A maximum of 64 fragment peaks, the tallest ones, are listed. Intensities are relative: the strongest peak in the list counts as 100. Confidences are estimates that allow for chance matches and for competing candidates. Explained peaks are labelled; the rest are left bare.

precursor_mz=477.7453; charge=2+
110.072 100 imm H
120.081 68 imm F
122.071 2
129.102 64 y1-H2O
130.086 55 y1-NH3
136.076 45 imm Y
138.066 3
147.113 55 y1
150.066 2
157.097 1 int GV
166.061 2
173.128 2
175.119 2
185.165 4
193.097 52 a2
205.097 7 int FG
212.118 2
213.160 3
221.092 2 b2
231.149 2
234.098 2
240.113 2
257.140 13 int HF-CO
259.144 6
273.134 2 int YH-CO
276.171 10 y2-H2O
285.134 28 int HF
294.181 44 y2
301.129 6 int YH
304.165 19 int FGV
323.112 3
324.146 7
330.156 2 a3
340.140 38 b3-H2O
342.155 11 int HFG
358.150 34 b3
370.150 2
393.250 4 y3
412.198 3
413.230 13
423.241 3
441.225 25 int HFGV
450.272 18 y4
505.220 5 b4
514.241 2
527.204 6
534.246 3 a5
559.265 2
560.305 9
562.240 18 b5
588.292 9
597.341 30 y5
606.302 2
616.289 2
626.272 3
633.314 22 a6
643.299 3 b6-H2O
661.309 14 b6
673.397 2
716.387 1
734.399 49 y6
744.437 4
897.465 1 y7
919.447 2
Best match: GYHFGVFK - high
Monoisotopic mass: 953.4759 Da
Matched intensity: 89%
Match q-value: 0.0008
Measured neutral mass: 953.476 Da
Stretches of unproven order: none

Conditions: Species listed for the study: Spodoptera frugiperda and Trichoplusia ni. Recorded for this sample: strain: Sf21; material: cells; extract: tryptic peptides, high pH reversed-phase prefractionated; method: MaxQuant Andromeda peak list, HCD FTMS. The digestion used trypsin. Note that fragments of known charge are reported as if singly charged.